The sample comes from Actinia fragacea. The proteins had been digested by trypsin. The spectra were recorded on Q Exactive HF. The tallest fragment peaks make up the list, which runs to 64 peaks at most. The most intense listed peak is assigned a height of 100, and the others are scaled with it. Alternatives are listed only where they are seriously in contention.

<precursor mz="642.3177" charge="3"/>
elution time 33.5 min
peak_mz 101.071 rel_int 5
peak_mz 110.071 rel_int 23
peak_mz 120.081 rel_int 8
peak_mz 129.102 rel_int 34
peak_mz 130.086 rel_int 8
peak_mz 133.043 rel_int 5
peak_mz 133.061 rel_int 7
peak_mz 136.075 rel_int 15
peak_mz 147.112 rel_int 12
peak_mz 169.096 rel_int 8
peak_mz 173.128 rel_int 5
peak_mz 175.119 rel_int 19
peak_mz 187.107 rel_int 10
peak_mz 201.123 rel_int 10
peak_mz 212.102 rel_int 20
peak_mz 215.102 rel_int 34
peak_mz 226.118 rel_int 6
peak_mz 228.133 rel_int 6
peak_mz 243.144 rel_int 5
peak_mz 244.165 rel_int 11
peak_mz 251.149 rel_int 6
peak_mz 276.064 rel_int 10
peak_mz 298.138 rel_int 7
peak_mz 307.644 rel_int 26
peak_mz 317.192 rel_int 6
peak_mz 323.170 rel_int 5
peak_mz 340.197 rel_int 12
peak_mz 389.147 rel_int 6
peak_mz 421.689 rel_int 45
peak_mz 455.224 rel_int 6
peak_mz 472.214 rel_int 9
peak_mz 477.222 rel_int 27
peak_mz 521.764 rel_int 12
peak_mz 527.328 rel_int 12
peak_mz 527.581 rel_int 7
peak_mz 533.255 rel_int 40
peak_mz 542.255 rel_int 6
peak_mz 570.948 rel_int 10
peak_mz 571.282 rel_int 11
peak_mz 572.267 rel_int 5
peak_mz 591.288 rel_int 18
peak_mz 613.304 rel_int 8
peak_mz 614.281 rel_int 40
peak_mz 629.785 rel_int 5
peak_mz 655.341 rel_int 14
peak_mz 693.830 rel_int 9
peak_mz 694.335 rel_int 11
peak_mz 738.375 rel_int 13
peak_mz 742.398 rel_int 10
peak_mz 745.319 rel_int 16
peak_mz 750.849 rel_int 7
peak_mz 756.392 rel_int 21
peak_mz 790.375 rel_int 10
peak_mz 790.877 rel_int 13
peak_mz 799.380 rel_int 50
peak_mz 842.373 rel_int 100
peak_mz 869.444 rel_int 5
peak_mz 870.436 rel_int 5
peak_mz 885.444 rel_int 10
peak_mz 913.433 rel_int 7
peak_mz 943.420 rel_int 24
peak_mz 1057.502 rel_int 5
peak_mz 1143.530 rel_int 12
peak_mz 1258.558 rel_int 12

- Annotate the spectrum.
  {"imm. H": 110.071, "imm. C(cam)": 133.043, "internal SL-CO": 173.128, "y(1)": 175.119, "a(2)": 187.107, "internal SL": 201.123, "internal PN": 212.102, "b(2)": 215.102, "internal NK": 243.144, "y(5)++": 307.644, "y(3)": 317.192, "internal PNK": 340.197, "y(7)++": 421.689, "internal PNKD": 455.224, "y(8)++": 472.214, "y(4)": 477.222, "y(14)+++": 533.255, "internal PNKDS": 542.255, "y(15)+++": 570.948, "y(15)+++ iso1": 571.282, "y(10)++": 572.267, "y(5)": 614.281, "y(11)++": 629.785, "internal PNKDSL": 655.341, "y(12)++": 693.830, "y(12)++ iso1": 694.335, "y(6)": 745.319, "y(13)++": 750.849, "y(14)-H2O++": 790.375, "y(14)-H2O++ iso1": 790.877, "y(14)++": 799.380, "y(7)": 842.373, "y(16)++": 913.433, "y(8)": 943.420, "y(10)": 1143.530, "y(11)": 1258.558}

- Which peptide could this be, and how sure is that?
    VDIPNKDSLTPMHC(cam)AAR (confident, 99%)